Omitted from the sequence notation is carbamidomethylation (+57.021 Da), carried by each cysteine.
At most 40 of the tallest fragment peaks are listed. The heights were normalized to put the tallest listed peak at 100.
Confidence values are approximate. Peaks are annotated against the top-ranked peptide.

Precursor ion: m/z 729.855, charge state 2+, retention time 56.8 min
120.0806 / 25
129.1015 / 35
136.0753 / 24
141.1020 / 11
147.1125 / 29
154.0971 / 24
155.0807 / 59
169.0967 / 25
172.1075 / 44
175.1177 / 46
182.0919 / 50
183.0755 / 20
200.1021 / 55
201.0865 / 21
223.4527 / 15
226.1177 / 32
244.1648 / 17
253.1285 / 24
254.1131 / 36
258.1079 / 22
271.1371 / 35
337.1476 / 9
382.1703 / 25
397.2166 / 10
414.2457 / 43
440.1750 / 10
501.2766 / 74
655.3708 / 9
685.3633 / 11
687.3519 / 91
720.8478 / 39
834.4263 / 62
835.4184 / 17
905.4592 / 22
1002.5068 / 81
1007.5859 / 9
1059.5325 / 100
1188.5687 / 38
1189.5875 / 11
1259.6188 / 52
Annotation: 120.0806 is imm. F; 141.1020 is internal PA-CO; 155.0807 is internal GP; 169.0967 is internal PA; 172.1075 is a2; 175.1177 is y1; 182.0919 is b2-H2O; 183.0755 is b2-NH3; 200.1021 is b2; 201.0865 is internal AE; 226.1177 is internal GPA; 253.1285 is b3-H2O; 254.1131 is b3-NH3; 258.1079 is internal AEG; 271.1371 is b3; 382.1703 is b4-H2O; 397.2166 is y4-NH3; 414.2457 is y4; 440.1750 is b5-NH3; 501.2766 is y5; 687.3519 is y6; 720.8478 is prec-H2O²⁺; 834.4263 is y7; 905.4592 is y8; 1002.5068 is y9; 1059.5325 is y10; 1188.5687 is y11; 1259.6188 is y12
Assignment: QAAEGPAFWSPAAR
Chance of being right: 99%
PTMs: none
Elemental formula: C66H95N19O19
Calculated mass: 1457.7052 Da
Explained intensity: 85%
Cleavages seen: 10 of 13
From protein: Protein TMED8 (Tmed8, Q3UHI4)
Protein's organism: Mus musculus

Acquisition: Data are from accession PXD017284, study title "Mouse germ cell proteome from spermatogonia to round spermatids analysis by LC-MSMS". Derived from Mus musculus. Conditions of this sample: material: male germ cells; fraction: fraction 3. Proteolysis: trypsin. Mass spectrometer Q Exactive HF, fragmentation HCD.